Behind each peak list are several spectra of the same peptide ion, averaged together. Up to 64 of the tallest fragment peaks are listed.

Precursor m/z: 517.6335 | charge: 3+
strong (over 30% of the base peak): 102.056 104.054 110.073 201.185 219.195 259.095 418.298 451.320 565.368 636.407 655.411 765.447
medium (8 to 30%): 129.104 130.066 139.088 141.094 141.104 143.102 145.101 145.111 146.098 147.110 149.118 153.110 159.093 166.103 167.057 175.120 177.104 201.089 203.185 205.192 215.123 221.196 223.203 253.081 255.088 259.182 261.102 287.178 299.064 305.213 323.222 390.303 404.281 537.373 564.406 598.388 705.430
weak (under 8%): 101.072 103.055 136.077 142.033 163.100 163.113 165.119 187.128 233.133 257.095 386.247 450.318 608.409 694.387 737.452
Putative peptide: (itraq8)-LFAEMGFK(itraq8)
Conf.: near certain, 99%
Modifications: an iTRAQ 8-plex tag on the N-terminus and an iTRAQ 8-plex tag on K8
Formula: C59[13C]14H115N15[15N]2O17S
Peak annotations: 102.056: imm. E, 104.054: imm. M, 305.213: cleaved tag, 390.303: a1, 418.298: b1, 451.320: y1, 537.373: a2, 565.368: b2, 598.388: y2, 608.409: a3, 636.407: b3, 655.411: y3, 737.452: a4, 765.447: b4

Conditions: Sample source (organism): Escherichia coli. Fragmentation = HCD.